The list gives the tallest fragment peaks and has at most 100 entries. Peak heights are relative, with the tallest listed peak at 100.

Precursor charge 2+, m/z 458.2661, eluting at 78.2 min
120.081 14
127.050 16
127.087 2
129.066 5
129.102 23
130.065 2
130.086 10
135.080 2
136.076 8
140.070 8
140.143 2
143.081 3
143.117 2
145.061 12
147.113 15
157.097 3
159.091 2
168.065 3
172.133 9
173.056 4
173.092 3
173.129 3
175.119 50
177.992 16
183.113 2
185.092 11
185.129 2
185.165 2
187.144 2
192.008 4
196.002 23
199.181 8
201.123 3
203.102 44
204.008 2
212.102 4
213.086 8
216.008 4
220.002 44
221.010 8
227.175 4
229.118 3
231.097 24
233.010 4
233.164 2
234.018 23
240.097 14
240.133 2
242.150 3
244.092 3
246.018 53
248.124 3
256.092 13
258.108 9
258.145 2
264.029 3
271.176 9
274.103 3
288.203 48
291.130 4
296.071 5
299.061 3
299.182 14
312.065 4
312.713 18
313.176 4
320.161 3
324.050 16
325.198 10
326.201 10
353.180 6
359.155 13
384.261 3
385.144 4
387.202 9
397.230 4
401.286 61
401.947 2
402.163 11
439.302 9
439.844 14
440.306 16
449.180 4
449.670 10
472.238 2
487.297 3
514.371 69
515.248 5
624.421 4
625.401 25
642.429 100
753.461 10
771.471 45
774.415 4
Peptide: (carb)-TEQLIIR
How sure: 90%
Mods: carbamylation on the N-terminus
Matched intensity: 44%
Backbone bonds with an ion: 6 of 6
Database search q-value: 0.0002
Protein's organism: Homo sapiens
Residues whose order the peaks leave open: none
Explained peaks:
145.06  b1
175.12  y1
199.18  int. LI-CO
227.18  int. LI
240.10  int. EQ-H2O
242.15  int. QL
256.09  b2-H2O
258.11  int. EQ
271.18  y2-NH3
274.10  b2
288.20  y2
384.26  y3-NH3
401.29  y3
402.16  b3
514.37  y4
515.25  b4
625.40  y5-NH3
642.43  y5
753.46  y6-H2O
771.47  y6

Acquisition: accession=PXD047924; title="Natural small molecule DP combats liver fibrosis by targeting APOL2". The sample under study is from Homo sapiens. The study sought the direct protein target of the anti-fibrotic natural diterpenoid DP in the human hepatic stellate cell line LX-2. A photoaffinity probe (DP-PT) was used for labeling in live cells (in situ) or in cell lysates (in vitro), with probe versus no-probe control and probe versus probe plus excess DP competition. Sample conditions: strain: LX-2; material: hepatic stellate cells (live-cell labeling); comparison: 10 µM DP-PT probe versus no-probe control. Proteolytic enzyme: trypsin. Instrument = Q Exactive; fragmentation = HCD.